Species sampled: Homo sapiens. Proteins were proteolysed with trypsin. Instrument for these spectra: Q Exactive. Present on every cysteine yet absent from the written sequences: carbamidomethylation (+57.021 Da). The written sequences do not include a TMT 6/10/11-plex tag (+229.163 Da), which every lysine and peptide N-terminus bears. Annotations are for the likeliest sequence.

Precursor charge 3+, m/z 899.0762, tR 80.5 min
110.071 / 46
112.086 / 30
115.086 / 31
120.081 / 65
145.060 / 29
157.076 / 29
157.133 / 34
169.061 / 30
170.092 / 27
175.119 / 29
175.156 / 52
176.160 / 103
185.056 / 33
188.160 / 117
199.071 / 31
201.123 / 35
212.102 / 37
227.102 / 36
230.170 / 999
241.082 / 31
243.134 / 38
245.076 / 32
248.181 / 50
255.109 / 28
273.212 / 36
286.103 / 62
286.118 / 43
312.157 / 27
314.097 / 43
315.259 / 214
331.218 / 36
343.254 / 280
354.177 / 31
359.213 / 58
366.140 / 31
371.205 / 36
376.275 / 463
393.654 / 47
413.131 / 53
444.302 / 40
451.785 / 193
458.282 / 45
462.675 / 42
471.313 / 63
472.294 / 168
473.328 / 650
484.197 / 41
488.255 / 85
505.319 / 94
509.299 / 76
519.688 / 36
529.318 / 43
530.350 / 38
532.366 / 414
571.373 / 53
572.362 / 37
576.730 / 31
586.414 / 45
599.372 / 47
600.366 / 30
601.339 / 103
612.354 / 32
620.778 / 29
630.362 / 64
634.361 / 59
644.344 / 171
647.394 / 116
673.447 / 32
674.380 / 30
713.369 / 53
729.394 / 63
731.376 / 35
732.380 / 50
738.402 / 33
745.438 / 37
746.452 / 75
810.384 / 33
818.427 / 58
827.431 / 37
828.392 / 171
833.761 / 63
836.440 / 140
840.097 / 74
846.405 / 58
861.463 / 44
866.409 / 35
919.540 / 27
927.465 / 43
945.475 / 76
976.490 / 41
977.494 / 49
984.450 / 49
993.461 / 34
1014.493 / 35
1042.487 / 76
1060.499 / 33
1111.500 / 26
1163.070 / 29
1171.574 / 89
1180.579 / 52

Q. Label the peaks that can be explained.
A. 112.086 (immonium R-NH3), 230.170 (whole tag), 315.259 (a1), 343.254 (b1), 371.205 (internal-DRV), 376.275 (y1), 444.302 (a2), 451.785 (y6++), 472.294 (b2), 509.299 (y7++), 529.318 (b3), 532.366 (y3), 630.362 (y9++), 644.344 (b4), 647.394 (y4), 713.369 (b5-H3PO4), 729.394 (y11-H3PO4++), 828.392 (b6-H3PO4), 836.440 (y13-H3PO4++), 866.409 (prec-H3PO4+++), 927.465 (b7-H3PO4), 1042.487 (b8-H3PO4)

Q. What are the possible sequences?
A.
- LEGDS[Phospho]DVDS[Phospho]ELEDRVDGVK: confident, 99%

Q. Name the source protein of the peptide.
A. Unconventional myosin-XVIIIa (MYO18A, Q92614), residues 1966 to 1984.

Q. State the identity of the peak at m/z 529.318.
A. The peak at m/z 529.318 is assigned to b3, which represents the first 3 residues (LEG), charge 1+.